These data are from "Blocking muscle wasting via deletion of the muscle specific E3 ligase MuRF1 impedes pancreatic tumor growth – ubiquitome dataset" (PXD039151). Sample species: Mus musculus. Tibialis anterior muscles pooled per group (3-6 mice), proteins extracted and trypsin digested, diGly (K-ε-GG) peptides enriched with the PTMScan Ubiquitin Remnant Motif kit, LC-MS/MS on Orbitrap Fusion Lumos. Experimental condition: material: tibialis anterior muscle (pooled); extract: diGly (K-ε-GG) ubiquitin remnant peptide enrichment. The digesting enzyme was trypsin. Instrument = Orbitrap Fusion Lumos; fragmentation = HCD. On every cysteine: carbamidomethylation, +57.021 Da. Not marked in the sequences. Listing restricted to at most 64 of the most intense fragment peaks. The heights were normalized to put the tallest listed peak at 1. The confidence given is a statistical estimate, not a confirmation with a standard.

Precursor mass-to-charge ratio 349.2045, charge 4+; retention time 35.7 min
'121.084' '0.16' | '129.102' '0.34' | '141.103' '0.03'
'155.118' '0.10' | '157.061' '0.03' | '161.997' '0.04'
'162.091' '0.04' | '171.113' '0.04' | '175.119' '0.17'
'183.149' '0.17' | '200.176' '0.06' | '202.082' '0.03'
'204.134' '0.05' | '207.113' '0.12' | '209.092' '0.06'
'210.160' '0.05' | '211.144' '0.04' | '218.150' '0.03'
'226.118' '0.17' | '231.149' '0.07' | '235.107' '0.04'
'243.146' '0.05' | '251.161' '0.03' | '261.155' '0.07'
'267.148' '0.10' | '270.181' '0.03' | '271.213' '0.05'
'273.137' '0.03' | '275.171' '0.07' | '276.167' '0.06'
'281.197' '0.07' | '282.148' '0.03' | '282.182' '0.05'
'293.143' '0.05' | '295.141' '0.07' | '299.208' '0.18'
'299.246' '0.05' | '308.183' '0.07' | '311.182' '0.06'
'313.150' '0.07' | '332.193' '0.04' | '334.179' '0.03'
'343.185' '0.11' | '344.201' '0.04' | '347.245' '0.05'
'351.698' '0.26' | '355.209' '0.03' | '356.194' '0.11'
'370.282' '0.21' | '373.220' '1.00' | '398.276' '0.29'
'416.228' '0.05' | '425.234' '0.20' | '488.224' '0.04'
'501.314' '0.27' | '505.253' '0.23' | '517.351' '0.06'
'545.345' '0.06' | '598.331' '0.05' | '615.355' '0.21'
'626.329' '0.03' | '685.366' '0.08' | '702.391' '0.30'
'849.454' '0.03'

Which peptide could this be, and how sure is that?
KVAVFFSNKPTR [99%]

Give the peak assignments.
{"y1": 175.119, "y2": 276.167, "y3": 373.220, "y4": 501.314, "y4 2+": 251.161, "y5": 615.355, "y5 2+": 308.183, "y6": 702.391, "y6 2+": 351.698, "y7": 849.454, "y7 2+": 425.234, "b3": 299.208, "b4": 398.276, "b5": 545.345, "y3-H2O": 355.209, "y3-NH3": 356.194, "y5-NH3": 598.331, "y6-NH3": 685.366, "y6-NH3 2+": 343.185, "y7-H2O 2+": 416.228, "b2-H2O": 210.160, "b2-NH3": 211.144, "b3-H2O": 281.197, "b3-NH3": 282.182, "b3-H2O 2+": 141.103, "a2": 200.176, "a3": 271.213, "a4": 370.282, "a5": 517.351, "int. VA": 171.113, "int. SN": 202.082, "int. FS-CO": 207.113, "int. FS": 235.107, "int. NK": 243.146, "int. VAV": 270.181}

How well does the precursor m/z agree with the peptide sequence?
The calculated m/z is 349.2042, so the error is +0.8 ppm.

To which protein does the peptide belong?
Collagen alpha-3(VI) chain (Col6a3, E9PWQ3), residues 2507 to 2518.